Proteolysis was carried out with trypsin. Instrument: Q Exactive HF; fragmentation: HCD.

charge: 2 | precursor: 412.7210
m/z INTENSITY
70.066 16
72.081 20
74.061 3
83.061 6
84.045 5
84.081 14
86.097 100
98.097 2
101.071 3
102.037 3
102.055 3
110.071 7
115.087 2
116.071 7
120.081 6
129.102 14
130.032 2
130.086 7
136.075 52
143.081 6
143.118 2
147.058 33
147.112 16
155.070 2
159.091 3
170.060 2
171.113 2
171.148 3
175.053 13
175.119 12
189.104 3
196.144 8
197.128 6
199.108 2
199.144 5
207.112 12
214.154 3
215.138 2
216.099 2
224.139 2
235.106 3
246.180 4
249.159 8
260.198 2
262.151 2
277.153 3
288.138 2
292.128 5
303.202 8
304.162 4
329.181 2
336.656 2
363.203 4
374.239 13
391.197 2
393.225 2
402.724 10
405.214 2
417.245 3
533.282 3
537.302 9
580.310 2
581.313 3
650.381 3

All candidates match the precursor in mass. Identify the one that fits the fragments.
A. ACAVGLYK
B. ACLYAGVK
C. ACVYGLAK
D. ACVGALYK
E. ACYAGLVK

Best fit: B

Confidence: 99%
Peak assignments:
immonium V 72.081
immonium K-NH3 84.081
immonium L/I 86.097
y1-H2O 129.102
y1-NH3 130.086
immonium Y 136.075
a2 147.058
y1 147.112
b2 175.053
int(YA-CO) 207.112
int(YA) 235.106
y2 246.180
int(LY-CO) 249.159
int(LY) 277.153
b3 288.138
int(YAG) 292.128
y3 303.202
y4 374.239
int(YAGV) 391.197
int(LYAG) 405.214
y5 537.302
y6 650.381